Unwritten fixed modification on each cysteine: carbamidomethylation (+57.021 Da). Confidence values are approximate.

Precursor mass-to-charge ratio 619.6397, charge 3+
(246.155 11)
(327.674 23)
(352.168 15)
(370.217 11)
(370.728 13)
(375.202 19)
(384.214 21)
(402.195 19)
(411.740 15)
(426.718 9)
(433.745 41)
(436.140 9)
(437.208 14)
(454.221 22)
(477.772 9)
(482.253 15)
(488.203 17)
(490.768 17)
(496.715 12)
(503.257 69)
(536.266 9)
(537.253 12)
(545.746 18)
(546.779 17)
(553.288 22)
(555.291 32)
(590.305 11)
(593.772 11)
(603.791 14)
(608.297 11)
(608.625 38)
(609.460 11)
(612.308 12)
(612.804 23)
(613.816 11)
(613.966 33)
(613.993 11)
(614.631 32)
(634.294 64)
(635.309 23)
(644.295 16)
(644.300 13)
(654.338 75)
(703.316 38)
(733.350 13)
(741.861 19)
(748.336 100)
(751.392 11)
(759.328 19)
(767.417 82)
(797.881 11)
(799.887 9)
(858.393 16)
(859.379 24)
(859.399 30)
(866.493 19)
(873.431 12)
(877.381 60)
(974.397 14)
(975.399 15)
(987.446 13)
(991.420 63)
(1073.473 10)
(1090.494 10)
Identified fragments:
246.155 y(2) +AR
375.202 y(3) +E
503.257 y(4) +Q
634.294 y(5) +M
748.336 y(6) +N
877.381 y(7) +E
991.420 y(8) +N
1090.494 y(9) +V
545.746 y(9)++
454.221 b(4)
553.288 b(5) +V
654.338 b(6) +T
327.674 b(6)++
767.417 b(7) +I
384.214 b(7)++
866.493 b(8) +V
433.745 b(8)++
490.768 b(9)++ +N
555.291 b(10)++ +E
612.308 b(11)++ +N
741.861 b(13)++ +MQ
859.379 y(7)-H2O
974.397 y(8)-NH3
1073.473 y(9)-NH3
593.772 y(10)-NH3++
644.300 y(11)-NH3++
536.266 b(5)-NH3
482.253 b(9)-NH3++
546.779 b(10)-NH3++
603.791 b(11)-NH3++
733.350 b(13)-NH3++
797.881 b(14)-NH3++
613.966 precursor-NH3+++
975.399 y(8)-NH3 13C
Top candidate: KMGHVTIVNENMQEAR
Est. probability: 0.99
Modified residues: none | Calculated mass: 1855.9033 Da | Mass error: -3.2 ppm | Bond coverage: 11 of 15 | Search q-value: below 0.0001

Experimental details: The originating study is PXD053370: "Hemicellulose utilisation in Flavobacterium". The sample analysed here came from Flavobacterium sp. F52. Conditions of this sample: strain: DSM2064 (UW101); material: whole cells; medium: minimal A medium with xyloglucan. The peptides come from proteins digested with trypsin. MS used: Orbitrap Fusion.